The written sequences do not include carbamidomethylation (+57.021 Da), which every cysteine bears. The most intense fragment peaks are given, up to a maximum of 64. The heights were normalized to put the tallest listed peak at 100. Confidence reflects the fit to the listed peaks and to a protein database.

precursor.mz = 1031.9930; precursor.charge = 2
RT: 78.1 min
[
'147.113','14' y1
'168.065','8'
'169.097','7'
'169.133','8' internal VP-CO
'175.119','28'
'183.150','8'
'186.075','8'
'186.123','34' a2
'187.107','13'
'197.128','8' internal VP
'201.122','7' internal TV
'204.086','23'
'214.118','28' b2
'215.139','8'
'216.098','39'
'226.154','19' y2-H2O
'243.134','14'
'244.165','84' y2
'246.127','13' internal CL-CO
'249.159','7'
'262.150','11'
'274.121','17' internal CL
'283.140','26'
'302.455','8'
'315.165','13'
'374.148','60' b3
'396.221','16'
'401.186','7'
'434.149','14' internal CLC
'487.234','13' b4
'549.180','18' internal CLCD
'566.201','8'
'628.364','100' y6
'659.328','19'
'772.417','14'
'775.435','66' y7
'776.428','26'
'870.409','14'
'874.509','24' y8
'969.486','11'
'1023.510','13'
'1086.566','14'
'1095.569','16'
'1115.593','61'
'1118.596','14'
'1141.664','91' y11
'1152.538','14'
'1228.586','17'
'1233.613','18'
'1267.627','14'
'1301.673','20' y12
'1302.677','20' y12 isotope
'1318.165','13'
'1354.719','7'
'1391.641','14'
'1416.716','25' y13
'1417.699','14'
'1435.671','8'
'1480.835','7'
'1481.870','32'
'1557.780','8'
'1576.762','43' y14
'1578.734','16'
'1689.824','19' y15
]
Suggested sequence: NVCLCDCPGLVFPSTVPK (prob. 0.99)
Molecular formula: C89H143N23O27S3 | Monoisotopic mass: 2061.9686 Da | Precursor mass error: +1.4 ppm | Share of listed intensity explained: 54% | Bond coverage: 11 of 17 | Measured neutral mass: 2061.971 Da

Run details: This sample is of Nasonia vitripennis origin. Protease used: trypsin. Data acquired on Q Exactive HF.